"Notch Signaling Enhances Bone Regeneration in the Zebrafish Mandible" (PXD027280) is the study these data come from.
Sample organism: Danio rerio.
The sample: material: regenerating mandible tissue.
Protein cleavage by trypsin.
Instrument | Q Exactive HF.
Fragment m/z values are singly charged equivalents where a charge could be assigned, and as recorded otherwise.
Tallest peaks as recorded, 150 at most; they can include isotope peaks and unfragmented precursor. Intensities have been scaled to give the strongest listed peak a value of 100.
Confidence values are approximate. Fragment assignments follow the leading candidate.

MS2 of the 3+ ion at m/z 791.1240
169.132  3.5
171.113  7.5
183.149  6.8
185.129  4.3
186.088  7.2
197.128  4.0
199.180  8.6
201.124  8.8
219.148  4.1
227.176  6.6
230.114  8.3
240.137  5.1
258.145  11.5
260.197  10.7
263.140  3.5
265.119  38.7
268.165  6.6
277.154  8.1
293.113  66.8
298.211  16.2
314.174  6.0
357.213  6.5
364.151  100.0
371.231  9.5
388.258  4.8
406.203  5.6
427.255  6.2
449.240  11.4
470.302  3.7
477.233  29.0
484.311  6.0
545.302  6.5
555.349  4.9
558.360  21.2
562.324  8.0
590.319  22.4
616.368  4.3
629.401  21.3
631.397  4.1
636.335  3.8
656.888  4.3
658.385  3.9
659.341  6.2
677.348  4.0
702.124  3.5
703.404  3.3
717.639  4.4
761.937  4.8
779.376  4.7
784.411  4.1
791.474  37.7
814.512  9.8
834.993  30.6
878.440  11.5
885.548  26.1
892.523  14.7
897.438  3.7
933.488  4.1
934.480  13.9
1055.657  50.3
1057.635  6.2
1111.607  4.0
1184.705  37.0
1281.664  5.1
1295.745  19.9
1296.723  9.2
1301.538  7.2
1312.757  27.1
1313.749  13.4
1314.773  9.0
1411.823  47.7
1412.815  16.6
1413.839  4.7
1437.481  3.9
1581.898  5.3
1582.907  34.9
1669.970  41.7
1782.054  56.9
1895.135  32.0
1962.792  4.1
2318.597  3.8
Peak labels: 260.197: y2, 388.258: y3, 558.360: y5, 629.401: y6, 814.512: y7, 885.548: y8, 1055.657: y10, 1184.705: y11, 1312.757: y12, 656.888: y12^2, 1411.823: y13, 834.993: y16^2, 1782.054: y17, 1895.135: y18, 293.113: b2, 364.151: b3, 477.233: b4, 590.319: b5, 703.404: b6, 371.231: y3-NH3, 484.311: y4-NH3, 1295.745: y12-NH3, 265.119: a2, 449.240: a4, 562.324: a5, 171.113: int. GI, 185.129: int. AL, 199.180: int. LL-CO, 201.124: int. LS, 227.176: int. LL, 258.145: int. LSG, 298.211: int. ALL, 314.174: int. EAL, 357.213: int. SGIV, 427.255: int. EALL, 1412.815: y13 M+1
Proposed sequence: YEALLLSGIVQEGLAK[Carbamidomethyl]AGIQIK
Est. probability: 90%
Modified residues: carbamidomethylation on K16 | Theoretical neutral mass: 2370.3522 Da | Share of listed intensity explained: 69% | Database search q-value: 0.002 | Observed mass: 2370.350 Da